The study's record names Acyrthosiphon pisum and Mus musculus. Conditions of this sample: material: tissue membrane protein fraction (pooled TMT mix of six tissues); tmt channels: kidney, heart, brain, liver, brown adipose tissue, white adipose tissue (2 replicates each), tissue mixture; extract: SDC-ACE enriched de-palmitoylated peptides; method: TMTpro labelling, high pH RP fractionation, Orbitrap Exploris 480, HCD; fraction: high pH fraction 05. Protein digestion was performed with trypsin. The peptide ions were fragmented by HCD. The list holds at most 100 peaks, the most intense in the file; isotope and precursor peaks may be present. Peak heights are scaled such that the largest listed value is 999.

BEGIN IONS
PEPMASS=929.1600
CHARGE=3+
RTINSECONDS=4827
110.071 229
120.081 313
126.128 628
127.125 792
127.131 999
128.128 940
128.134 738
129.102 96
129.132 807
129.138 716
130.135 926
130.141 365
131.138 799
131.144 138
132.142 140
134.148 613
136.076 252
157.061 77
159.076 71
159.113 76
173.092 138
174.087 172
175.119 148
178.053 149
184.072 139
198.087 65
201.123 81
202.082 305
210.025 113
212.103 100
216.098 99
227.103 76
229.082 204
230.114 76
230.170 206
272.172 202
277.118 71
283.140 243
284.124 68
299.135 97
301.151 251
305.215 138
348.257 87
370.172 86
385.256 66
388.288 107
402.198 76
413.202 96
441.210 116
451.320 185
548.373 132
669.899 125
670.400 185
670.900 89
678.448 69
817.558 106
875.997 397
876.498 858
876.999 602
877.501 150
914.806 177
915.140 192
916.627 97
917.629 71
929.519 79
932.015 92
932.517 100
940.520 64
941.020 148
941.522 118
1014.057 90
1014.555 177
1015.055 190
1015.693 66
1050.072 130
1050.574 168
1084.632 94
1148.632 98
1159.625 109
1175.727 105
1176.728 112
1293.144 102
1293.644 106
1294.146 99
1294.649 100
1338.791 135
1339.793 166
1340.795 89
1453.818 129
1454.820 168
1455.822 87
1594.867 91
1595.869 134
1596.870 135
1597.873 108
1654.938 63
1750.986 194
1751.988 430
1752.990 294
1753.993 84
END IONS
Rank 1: NSVTGGTAAFEPSLDYC(cam)VVK(tmtpro)IPR
Reliability: confident, 99%
Close rivals: -
Modifications: carbamidomethylation on C17 and a TMTpro tag on K20
Elemental formula: C117[13C]7H198N30[15N]2O38S
Theoretical neutral mass: 2784.4441 Da
Error: +5.0 ppm
Explained intensity: 67%
Protein match: Multifunctional protein CAD (Cad, B2RQC6)
Protein's organism: Mus musculus
Precursor neutral mass: 2784.458 Da
Residues the ladder does not order: N1-S2, G5-A9, P12-L14
Matched peaks:
* 127.131 = tag reporter
* 128.128 = tag reporter
* 130.135 = tag reporter
* 129.132 = tag reporter
* 131.138 = tag reporter
* 127.125 = tag reporter
* 128.134 = tag reporter
* 129.138 = tag reporter
* 126.128 = tag reporter
* 134.148 = tag reporter
* 875.997 = y12²⁺
* 130.141 = tag reporter
* 120.081 = imm. F
* 202.082 = b2
* 136.076 = imm. Y
* 301.151 = b3
* 283.140 = b3-H2O
* 272.172 = y2
* 1750.986 = y12
* 1015.055 = y14²⁺ 2nd isotope
* 670.400 = y8²⁺ isotope
* 1014.555 = y14²⁺ isotope
* 174.087 = a2
* 1454.820 = y9 isotope
* 1339.793 = y8 isotope
* 175.119 = y1
* 132.142 = tag reporter
* 184.072 = b2-H2O
* 131.144 = tag reporter
* 305.215 = whole tag
* 1338.791 = y8
* 1453.818 = y9
* 669.899 = y8²⁺
* 441.210 = b5-H2O
* 1176.728 = y7 isotope
* 817.558 = y4
* 1175.727 = y7
* 212.103 = int GTA-H2O
* 216.098 = int TGG
* 916.627 = y5
* 413.202 = int PSLD
* 1014.057 = y14²⁺
* 1340.795 = y8 2nd isotope
* 670.900 = y8²⁺ 2nd isotope
* 1455.822 = y9 2nd isotope
* 230.114 = int GTA
* 402.198 = b4
* 917.629 = y5 isotope
* 284.124 = b3-NH3
* 1015.693 = y6
* 385.256 = y3
* 198.087 = int TGG-H2O
* 940.520 = y13²⁺